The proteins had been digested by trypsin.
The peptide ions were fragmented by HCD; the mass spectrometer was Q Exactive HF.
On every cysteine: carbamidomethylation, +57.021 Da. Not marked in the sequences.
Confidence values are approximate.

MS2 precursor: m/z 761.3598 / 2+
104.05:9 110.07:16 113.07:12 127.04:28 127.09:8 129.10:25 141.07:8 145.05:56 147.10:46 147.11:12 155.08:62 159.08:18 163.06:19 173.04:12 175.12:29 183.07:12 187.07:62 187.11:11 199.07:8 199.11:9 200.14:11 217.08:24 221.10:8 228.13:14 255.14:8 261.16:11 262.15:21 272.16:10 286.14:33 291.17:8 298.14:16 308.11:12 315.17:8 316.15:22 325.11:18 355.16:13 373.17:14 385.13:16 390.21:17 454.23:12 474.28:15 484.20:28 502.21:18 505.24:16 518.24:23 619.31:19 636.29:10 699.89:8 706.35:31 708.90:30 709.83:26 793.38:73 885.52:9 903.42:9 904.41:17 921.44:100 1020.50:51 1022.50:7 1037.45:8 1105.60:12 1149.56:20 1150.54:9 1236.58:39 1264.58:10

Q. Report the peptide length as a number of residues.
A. Length: 14 residues.

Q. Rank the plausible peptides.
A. GEVSEVQSSTQQSR (confident)

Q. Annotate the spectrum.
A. 159.08 -> a2, 175.12 -> y1, 187.07 -> b2, 187.11 -> internal-VS, 199.07 -> internal-SE-H2O, 200.14 -> internal-VQ-CO, 217.08 -> internal-SE, 228.13 -> internal-VQ, 262.15 -> y2, 286.14 -> b3, 298.14 -> internal-EVS-H2O, 315.17 -> internal-VQS, 316.15 -> internal-EVS, 355.16 -> b4-H2O, 373.17 -> b4, 390.21 -> y3, 484.20 -> b5-H2O, 502.21 -> b5, 619.31 -> y5, 706.35 -> y6, 793.38 -> y7, 904.41 -> y8-NH3, 921.44 -> y8, 1020.50 -> y9, 1149.56 -> y10, 1236.58 -> y11

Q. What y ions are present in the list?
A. y1, y2, y3, y5, y6, y7, y8, y9, y10 and y11.

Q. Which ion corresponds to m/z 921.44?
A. The signal at m/z 921.44 corresponds to y8, namely the last 8 residues (QSSTQQSR), charge 1+.